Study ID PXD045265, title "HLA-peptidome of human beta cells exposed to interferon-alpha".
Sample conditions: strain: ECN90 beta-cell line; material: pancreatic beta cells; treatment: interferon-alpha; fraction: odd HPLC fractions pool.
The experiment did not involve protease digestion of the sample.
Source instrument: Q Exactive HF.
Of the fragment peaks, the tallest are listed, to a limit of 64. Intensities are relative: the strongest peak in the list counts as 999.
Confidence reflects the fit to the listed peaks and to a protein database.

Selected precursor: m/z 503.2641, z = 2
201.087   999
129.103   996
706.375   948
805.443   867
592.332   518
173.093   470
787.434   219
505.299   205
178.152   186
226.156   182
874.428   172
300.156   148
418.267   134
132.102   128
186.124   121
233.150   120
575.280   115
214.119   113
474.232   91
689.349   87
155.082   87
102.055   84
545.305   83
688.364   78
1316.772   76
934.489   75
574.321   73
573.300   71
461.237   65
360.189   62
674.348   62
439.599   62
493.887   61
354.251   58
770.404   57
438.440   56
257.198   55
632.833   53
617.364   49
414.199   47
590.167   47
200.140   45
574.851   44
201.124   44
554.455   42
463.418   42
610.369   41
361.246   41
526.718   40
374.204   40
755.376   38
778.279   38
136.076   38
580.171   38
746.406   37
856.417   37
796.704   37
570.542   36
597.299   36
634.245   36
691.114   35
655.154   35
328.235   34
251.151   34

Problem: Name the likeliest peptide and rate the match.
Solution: AEVNSSGKTI
Match confidence: confident
Next best: -

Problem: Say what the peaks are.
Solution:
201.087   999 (b2)
129.103   996 (?)
706.375   948 (y7)
805.443   867 (y8)
592.332   518 (y6)
173.093   470 (a2)
787.434   219 (y8-H2O)
505.299   205 (y5)
178.152   186 (?)
226.156   182 (?)
874.428   172 (b9)
300.156   148 (b3)
418.267   134 (y4)
132.102   128 (y1)
186.124   121 (int. GK)
233.150   120 (y2)
575.280   115 (?)
214.119   113 (int. VN)
474.232   91 (?)
689.349   87 (y7-NH3)
155.082   87 (?)
102.055   84 (imm(E))
545.305   83 (?)
688.364   78 (y7-H2O)
1316.772   76 (?)
934.489   75 (y9)
574.321   73 (y6-H2O)
573.300   71 (?)
461.237   65 (?)
360.189   62 (int. SSGK)
674.348   62 (?)
439.599   62 (?)
493.887   61 (?)
354.251   58 (?)
770.404   57 (?)
438.440   56 (?)
257.198   55 (?)
632.833   53 (?)
617.364   49 (?)
414.199   47 (b4)
590.167   47 (?)
200.140   45 (?)
574.851   44 (?)
201.124   44 (?)
554.455   42 (?)
463.418   42 (?)
610.369   41 (?)
361.246   41 (y3)
526.718   40 (?)
374.204   40 (int. SGKT)
755.376   38 (b8-H2O)
778.279   38 (?)
136.076   38 (?)
580.171   38 (?)
746.406   37 (?)
856.417   37 (b9-H2O)
796.704   37 (?)
570.542   36 (?)
597.299   36 (?)
634.245   36 (?)
691.114   35 (?)
655.154   35 (?)
328.235   34 (?)
251.151   34 (?)

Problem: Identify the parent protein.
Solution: Ubiquitin-conjugating enzyme E2 J1 (UBE2J1, Q9Y385), residues 187 to 196.

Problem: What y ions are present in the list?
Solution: y1, y2, y3, y4, y5, y6, y7, y8 and y9.